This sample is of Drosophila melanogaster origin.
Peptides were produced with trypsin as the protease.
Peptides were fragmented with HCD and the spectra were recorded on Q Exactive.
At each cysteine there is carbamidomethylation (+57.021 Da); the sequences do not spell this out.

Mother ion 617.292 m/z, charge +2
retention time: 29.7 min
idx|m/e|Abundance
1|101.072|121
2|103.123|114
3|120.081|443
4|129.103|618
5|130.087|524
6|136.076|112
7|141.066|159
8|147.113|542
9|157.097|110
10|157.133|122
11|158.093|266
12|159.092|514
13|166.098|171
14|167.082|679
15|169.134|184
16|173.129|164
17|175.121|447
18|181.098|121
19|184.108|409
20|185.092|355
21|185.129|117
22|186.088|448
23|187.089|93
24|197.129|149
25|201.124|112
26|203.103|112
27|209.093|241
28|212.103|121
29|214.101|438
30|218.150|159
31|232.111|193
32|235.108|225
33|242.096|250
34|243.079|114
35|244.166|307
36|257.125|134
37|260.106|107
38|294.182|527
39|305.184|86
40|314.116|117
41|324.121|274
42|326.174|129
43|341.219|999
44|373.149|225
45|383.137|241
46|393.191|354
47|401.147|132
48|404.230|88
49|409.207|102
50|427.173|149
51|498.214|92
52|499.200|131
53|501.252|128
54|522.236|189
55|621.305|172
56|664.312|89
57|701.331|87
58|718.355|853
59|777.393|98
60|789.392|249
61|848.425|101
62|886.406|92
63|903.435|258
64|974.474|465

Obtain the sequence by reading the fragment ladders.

Precursor m/z = 617.292, charge = 2+, neutral mass = 1232.569 Da.

y ions: C-terminus first, starting mass water plus a proton (19.018):
y1 175.121: +156.103 = R
y3 393.191: +218.070 = possibly A + M(+15.99), or M + S (order not shown)
y4 522.236: +129.045 = E
y5 621.305: +99.069 = V
y6 718.355: +97.050 = P
y7 789.392: +71.037 = A
y8 903.435: +114.043 = N
y9 974.474: +71.039 = A
From the final y ion to the whole peptide (MH+): 259.10 = possibly C(+57.02) + V, or M + Q (order not shown)

Sequence with mass gaps: [259.10]ANAPVE[218.070]R.

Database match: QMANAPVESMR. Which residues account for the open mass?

Gap 259.10 -> QM (259.099)
Gap 218.070 -> SM (218.073)
Its calculated mass is 1232.564 Da, and the precursor gives 1232.569.

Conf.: 99%
Assigned peaks: [(718.355, "y6"), (974.474, "y9"), (175.121, "y1"), (393.191, "y3"), (158.093, "y1-NH3"), (903.435, "y8"), (242.096, "b2-H2O"), (789.392, "y7"), (232.111, "a2"), (522.236, "y4"), (621.305, "y5"), (427.173, "b4-H2O"), (257.125, "int(ANA)"), (499.200, "b5-NH3"), (326.174, "int(PVE)"), (101.072, "a1"), (314.116, "b3-NH3"), (243.079, "b2-NH3"), (260.106, "b2"), (886.406, "y8-NH3"), (498.214, "b5-H2O"), (701.331, "y6-NH3")]